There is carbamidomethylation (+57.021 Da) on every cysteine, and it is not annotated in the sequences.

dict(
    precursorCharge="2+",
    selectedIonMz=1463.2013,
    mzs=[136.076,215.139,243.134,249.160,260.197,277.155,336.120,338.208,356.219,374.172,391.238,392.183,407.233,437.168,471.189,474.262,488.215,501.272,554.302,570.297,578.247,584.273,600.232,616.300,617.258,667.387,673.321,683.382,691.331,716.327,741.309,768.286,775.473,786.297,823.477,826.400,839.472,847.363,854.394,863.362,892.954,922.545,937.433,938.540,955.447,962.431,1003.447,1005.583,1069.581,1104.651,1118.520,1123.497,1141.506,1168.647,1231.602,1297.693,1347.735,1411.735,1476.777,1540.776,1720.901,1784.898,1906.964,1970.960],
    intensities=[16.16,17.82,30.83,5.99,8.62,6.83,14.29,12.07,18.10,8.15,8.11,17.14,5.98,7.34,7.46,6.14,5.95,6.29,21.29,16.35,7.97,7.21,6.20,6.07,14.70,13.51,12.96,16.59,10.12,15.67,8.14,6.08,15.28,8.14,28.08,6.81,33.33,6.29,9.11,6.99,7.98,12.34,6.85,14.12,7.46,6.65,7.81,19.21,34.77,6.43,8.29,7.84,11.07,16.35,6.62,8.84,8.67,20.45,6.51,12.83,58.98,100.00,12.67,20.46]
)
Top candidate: EILYDGYTGEPFENEVMVGVIYM(+15.99)LK
ID confidence: more likely than not
Competing matches: EILYDGYTGEPFENEVM(+15.99)VGVIYMLK, less likely
Same sequence; the site is what is uncertain.
Neutral mass: 2924.388 Da
Marked peaks (best match):
136.08  imm. Y
215.14  a2
243.13  b2
249.16  internal-LY-CO
260.20  y2
277.16  internal-LY
336.12  internal-YDG
338.21  b3-H2O
356.22  b3
374.17  internal-EPF
392.18  internal-LYD
407.23  y3
437.17  internal-DGYT
488.22  internal-PFEN
501.27  b4-H2O
570.30  y4
616.30  b5-H2O
617.26  internal-PFENE
673.32  b6-H2O
683.38  y5
691.33  b6
716.33  internal-PFENEV
775.47  y7-CH4SO
826.40  a7
839.47  y7
854.39  b7
892.95  y15++
937.43  b8-H2O
938.54  y8
955.45  b8
1005.58  y9-CH4SO
1069.58  y9
1104.65  y10-CH4SO
1123.50  b10-H2O
1141.51  b10
1168.65  y10
1297.69  y11
1347.74  y12-CH4SO
1411.74  y12
1476.78  y13-CH4SO
1540.78  y13
1720.90  y15-CH4SO
1784.90  y15
1906.96  y17-CH4SO
1970.96  y17

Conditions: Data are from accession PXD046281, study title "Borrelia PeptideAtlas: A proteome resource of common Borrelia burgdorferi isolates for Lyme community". The analysed material came from Borreliella burgdorferi. Sample conditions: run type: fraction series; strain: B31-5A4; extract: total proteome, high pH reversed-phase fractionation; fraction: fraction 5.